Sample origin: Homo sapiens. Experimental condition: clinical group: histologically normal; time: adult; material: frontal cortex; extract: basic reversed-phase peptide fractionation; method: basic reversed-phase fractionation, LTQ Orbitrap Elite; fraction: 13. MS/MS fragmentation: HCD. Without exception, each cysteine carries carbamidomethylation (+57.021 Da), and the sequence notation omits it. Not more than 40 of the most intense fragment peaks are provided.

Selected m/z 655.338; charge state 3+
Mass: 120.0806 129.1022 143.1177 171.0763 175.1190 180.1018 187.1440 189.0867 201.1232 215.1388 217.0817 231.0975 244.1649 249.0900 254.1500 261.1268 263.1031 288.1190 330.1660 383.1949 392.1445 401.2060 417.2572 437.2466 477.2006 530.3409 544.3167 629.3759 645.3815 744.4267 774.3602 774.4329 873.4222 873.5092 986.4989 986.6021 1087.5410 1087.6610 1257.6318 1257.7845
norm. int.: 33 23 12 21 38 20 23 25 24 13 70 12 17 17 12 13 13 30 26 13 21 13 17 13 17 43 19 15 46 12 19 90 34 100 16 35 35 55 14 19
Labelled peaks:
175.1190 → y1
417.2572 → y3
530.3409 → y4
437.2466 → y7++
217.0817 → b2
330.1660 → b3
477.2006 → b4
189.0867 → a2
288.1190 → int. TEG
401.2060 → int. TEGI
First choice: TDIM[Oxidation]TEGITIVEDINKR
Probability: 0.99
Modifications: oxidation on M4 | Chemical formula: C82H142N22O31S | Theoretical neutral mass: 1962.9932 Da | Matched intensity: 27% | Bond coverage: 7 of 16 | From protein: Syntaxin-binding protein 1 (STXBP1, P61764) | Protein positions: 48-64 | Measured neutral mass: 1962.992 Da